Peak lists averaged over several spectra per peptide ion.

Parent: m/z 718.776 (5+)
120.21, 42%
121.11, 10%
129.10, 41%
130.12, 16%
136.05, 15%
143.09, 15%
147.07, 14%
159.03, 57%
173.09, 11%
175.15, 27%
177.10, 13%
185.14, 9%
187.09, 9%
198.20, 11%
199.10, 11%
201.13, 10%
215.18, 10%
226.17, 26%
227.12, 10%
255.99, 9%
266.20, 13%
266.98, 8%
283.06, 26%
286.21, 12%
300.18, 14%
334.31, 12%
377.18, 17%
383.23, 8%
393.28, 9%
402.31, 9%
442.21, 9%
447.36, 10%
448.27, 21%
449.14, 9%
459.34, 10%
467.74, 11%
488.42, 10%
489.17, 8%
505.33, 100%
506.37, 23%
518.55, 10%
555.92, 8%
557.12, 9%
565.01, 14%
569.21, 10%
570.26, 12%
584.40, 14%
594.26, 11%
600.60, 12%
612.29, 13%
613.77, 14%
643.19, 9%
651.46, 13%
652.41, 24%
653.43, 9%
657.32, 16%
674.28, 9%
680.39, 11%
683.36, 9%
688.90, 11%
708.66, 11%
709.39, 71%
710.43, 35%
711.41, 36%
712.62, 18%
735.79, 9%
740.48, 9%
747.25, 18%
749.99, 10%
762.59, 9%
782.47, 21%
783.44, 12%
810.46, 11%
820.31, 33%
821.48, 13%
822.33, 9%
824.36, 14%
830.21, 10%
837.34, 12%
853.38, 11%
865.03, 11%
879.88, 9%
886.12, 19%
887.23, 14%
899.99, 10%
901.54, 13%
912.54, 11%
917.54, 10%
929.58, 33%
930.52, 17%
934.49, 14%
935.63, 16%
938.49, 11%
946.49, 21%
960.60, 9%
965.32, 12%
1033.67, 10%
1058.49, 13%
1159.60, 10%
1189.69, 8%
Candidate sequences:
1. VARDAVVAFKAALWFWMN[Deamidated]SVHGVVPQGFGATTR, probability 0.98
Modifications: deamidation on N18
Chemical formula: C167H249N45O42S
Monoisotopic mass: 3588.8452 Da
Explained intensity: 44%
Backbone bonds with an ion: 18 of 32
From protein: Endochitinase B (CHIB, P29023)
Location: 209-241
Residues whose order the peaks leave open: V1-D4, A5-V6, K10-A11, L13-W16, M17-H21, P25-Q26
Peak assignments:
m/z 120.21: imm F
m/z 159.03: imm W
m/z 175.15: y1
m/z 377.18: y3
m/z 442.21: b4
m/z 448.27: y4
m/z 505.33: y5
m/z 506.37: y5 M+1
m/z 565.01: b11^2
m/z 584.40: a6
m/z 600.60: b12^2
m/z 612.29: b6
m/z 652.41: y6
m/z 653.43: y6 M+1
m/z 709.39: y7
m/z 710.43: y7 M+1
m/z 711.41: b7
m/z 782.47: b8
m/z 783.44: b8 M+1
m/z 820.31: b22^3
m/z 879.88: y17^2
m/z 912.54: b9-NH3
m/z 929.58: b9
m/z 930.52: b9 M+1
m/z 934.49: y9
m/z 1033.67: y10
m/z 1189.69: y12

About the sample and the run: This one is from Zea mays. Fragmentation method: HCD. The fragment scans are low resolution (about ±0.5 m/z).